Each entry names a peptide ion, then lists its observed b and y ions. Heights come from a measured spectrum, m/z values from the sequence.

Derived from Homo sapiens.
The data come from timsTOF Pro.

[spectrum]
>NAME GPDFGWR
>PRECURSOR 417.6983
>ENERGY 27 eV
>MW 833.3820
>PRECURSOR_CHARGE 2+
m/z,Height,Ion
270.108,0.25,b3
418.220,0.27,y3
565.288,1.00,y4
660.278,0.20,b6
680.315,0.38,y5

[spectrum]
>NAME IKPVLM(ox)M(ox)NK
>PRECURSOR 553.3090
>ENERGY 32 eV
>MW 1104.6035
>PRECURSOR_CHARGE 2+
m/z,Height,Ion
339.239,0.35,b3
408.191,0.43,y3
555.227,1.00,y4
668.311,0.70,y5
767.379,0.50,y6
864.432,0.77,y7

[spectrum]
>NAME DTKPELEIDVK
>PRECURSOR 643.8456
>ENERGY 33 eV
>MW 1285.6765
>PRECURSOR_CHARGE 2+
m/z,Height,Ion
246.181,0.63,y2
345.177,1.00,b3
361.208,0.57,y3
474.292,0.31,y4
571.272,0.12,b5
603.335,0.84,y5
684.356,0.75,b6
716.419,0.86,y6
813.399,0.48,b7
926.483,0.70,b8
942.514,0.96,y8
1041.510,0.37,b9
1070.609,0.49,y9
1171.657,0.45,y10

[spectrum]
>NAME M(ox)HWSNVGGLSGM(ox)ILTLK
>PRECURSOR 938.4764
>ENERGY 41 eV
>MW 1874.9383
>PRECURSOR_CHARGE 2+
m/z,Height,Ion
260.197,0.61,y2
285.102,1.00,b2
471.181,0.99,b3
474.329,0.52,y4
558.213,0.34,b4
587.413,0.81,y5
672.256,0.34,b5
771.324,0.99,b6
791.470,0.66,y7
878.502,0.79,y8
885.367,0.54,b8
998.451,0.16,b9
1105.629,0.59,y11
1204.697,0.14,y12
1405.772,0.61,y14
1591.851,0.45,y15

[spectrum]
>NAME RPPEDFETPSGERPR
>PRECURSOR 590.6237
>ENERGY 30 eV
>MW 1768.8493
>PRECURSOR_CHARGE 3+
m/z,Height,Ion
254.161,0.53,b2
399.714,1.00,y7 2+
450.238,1.00,y8 2+
480.257,0.44,b4
486.725,0.59,b8 2+
514.760,0.68,y9 2+
535.251,0.26,b9 2+
588.294,0.85,y10 2+
595.283,1.00,b5
701.369,0.45,y6
710.329,0.53,y12 2+
742.352,0.74,b6
758.855,0.87,y13 2+
798.376,0.48,b14 2+
798.422,0.41,y7
807.381,0.54,y14 2+
871.394,0.64,b7
899.469,0.67,y8
972.442,0.57,b8

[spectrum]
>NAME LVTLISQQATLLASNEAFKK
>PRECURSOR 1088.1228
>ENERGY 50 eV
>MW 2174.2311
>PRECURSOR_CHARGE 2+
m/z,Height,Ion
213.160,1.00,b2
275.208,0.65,y2
314.207,0.66,b3
422.276,0.29,y3
427.292,0.63,b4
540.376,0.27,b5
627.408,0.59,b6
736.399,0.56,y6
755.466,0.29,b7
823.431,0.86,y7
883.525,0.51,b8
894.468,0.51,y8
1007.552,0.46,y9
1055.609,0.14,b10
1120.636,0.33,y10
1221.684,0.63,y11
1420.779,0.59,y13
1635.870,0.63,y15

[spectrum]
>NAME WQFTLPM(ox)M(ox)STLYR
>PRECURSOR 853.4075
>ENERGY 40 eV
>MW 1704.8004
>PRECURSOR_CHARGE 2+
m/z,Height,Ion
315.145,0.64,b2
338.182,0.15,y2
451.266,0.26,y3
462.214,0.33,b3
552.314,0.06,y4
563.261,0.28,b4
639.346,0.34,y5
676.345,0.23,b5
773.398,0.15,b6
786.381,0.19,y6
933.417,0.05,y7
1030.470,1.00,y8
1143.554,0.15,y9
1154.501,0.07,b9
1244.601,0.22,y10
1255.549,0.06,b10
1391.670,0.05,y11

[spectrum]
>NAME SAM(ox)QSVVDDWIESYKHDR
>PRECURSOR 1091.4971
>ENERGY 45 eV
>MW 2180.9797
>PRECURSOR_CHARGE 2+
m/z,Height,Ion
427.205,0.60,y3
521.202,1.00,b5
555.300,0.43,y4
620.271,0.41,b6
718.363,0.27,y5
719.339,0.55,b7
805.395,0.25,y6
934.438,0.25,y7
949.393,0.58,b9
1248.557,0.38,b11
1463.655,0.47,y11
1464.631,0.32,b13
1562.723,0.14,y12